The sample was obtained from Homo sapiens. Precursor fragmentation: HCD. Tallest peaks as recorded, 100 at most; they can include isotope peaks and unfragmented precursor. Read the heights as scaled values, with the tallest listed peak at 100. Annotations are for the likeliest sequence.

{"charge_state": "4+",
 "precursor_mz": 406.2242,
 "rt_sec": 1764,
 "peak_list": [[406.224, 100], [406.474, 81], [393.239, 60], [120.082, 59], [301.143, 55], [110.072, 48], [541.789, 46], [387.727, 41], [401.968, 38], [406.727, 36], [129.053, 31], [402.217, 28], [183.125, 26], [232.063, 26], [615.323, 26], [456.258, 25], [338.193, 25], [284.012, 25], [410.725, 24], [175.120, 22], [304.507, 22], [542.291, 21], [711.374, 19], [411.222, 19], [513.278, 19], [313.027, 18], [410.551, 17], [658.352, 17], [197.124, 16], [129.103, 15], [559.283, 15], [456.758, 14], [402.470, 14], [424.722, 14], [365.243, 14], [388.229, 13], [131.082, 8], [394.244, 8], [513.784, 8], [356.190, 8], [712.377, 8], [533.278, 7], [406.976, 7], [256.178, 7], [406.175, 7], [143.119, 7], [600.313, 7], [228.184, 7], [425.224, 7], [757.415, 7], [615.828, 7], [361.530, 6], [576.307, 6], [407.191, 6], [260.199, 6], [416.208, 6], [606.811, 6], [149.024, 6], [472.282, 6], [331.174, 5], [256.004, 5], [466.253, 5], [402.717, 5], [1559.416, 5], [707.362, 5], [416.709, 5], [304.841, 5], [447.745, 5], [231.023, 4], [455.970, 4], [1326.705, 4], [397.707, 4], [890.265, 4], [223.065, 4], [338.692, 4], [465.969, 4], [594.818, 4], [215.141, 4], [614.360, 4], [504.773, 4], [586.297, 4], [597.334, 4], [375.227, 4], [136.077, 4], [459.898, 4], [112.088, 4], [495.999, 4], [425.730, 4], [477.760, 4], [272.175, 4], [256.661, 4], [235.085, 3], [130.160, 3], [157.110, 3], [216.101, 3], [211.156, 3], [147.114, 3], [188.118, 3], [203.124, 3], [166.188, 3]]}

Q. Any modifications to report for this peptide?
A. Nope.

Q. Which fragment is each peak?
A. y1 = 175.120, y4 = 576.307, y5 2+ = 338.193, y6 2+ = 387.727, y7 2+ = 456.258, y7 3+ = 304.507, y8 2+ = 513.278, y9 2+ = 541.789, y9 3+ = 361.530, y10 2+ = 615.323, y10 3+ = 410.551, b2 = 256.178, b3 = 393.239, b3 2+ = 197.124, b5 = 597.334, b6 = 711.374, b6 2+ = 356.190, b7 2+ = 424.722, y1-H2O = 157.110, y4-NH3 = 559.283, y5-NH3 = 658.352, y6-NH3 = 757.415, y7-NH3 2+ = 447.745, y9-NH3 2+ = 533.278, y10-NH3 2+ = 606.811, b3-H2O = 375.227, b3-H2O 2+ = 188.118, b7-NH3 2+ = 416.208, a2 = 228.184, a3 = 365.243, prec-NH3 4+ = 401.968, prec 4+ = 406.224, imm. H = 110.072, imm. R-NH3 = 112.088, imm. F = 120.082, y7 3+ iso1 = 304.841, y5 2+ iso1 = 338.692, y6 2+ iso1 = 388.229, b3 iso1 = 394.244, prec-NH3 4+ iso1 = 402.217, prec-NH3 4+ iso2 = 402.470, prec-NH3 4+ iso3 = 402.717, prec 4+ iso1 = 406.474, prec 4+ iso2 = 406.727, prec 4+ iso3 = 406.976, b7-NH3 2+ iso1 = 416.709, b7 2+ iso1 = 425.224, y7 2+ iso1 = 456.758, y8 2+ iso1 = 513.784, y9 2+ iso1 = 542.291, y10 2+ iso1 = 615.828, b6 iso1 = 712.377

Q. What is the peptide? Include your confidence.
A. RVHFGNHVVMNRR
Confidence: firm
Other candidates: none